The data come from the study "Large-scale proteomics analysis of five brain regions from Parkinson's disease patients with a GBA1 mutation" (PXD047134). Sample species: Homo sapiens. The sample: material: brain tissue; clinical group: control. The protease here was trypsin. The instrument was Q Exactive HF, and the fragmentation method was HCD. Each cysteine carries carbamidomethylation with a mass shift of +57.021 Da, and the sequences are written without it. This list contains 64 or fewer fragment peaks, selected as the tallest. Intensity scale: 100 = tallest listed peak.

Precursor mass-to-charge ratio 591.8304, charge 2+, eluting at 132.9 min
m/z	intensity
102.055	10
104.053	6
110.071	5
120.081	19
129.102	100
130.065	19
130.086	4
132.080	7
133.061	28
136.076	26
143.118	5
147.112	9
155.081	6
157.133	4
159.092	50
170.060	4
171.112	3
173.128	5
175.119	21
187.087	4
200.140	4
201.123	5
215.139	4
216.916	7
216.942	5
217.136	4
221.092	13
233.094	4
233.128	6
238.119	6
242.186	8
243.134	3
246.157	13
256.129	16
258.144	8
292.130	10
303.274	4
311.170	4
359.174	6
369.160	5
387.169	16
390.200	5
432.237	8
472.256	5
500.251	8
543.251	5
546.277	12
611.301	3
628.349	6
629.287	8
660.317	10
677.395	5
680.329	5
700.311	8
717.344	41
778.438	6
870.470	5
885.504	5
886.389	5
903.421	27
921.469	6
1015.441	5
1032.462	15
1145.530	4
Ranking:
- YGAITFGNVLK - very likely
Modified residues: none; Calculated mass: 1181.6445 Da; Mass error: +1.5 ppm; Intensity explained: 29%; Bonds covered: 5 of 10; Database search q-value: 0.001; From protein: ATP-binding cassette sub-family A member 2 (ABCA2, Q9BZC7); Protein's organism: Homo sapiens; Observed mass: 1181.646 Da
Annotation: Imm-F 120.081; y1-H2O 129.102; y1-NH3 130.086; Imm-Y 136.076; y1 147.112; b2 221.092; y2-H2O 242.186; b3 292.130; y6 677.395; y7 778.438